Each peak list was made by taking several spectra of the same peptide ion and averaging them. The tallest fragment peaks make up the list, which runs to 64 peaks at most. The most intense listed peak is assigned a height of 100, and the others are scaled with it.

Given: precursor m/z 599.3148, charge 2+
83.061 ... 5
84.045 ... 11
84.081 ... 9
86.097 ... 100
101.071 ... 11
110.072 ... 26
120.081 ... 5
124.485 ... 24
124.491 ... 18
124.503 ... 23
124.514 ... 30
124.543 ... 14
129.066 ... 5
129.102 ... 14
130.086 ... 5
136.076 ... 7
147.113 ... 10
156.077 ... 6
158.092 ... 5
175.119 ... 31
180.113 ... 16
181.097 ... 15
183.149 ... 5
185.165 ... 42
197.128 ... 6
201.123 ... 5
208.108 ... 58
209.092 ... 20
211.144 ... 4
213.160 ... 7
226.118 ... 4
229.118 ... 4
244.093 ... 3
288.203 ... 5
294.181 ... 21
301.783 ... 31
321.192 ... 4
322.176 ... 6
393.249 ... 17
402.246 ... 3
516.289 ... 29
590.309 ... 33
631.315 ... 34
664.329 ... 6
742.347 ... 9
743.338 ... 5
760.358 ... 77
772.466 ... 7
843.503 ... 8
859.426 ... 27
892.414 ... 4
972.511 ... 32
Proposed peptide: QPLVEDNNIR (99%)
PTMs: none | Calculated monoisotopic mass: 1196.6149 Da | Matched intensity: 64% | Cleavages seen: 8 of 9
Fragment matches: y1 = 175.119, y2 = 288.203, y3 = 402.246, y4 = 516.289, y5 = 631.315, y6 = 760.358, y7 = 859.426, y8 = 972.511, b2 = 226.118, y1-NH3 = 158.092, y6-H2O = 742.347, y6-NH3 = 743.338, b2-H2O = 208.108, b2-NH3 = 209.092, b3-H2O = 321.192, b3-NH3 = 322.176, b6-H2O = 664.329, b8-H2O = 892.414, a1 = 101.071, parent-H2O^2+ = 590.309, int PL-CO = 183.149, int LV-CO = 185.165, int VE-CO = 201.123, int PL = 211.144, int LV = 213.160, int VE = 229.118, E-H2O immonium = 84.045, L/I immonium = 86.097

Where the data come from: The origin of the sample is Escherichia coli. The data were collected using HCD fragmentation.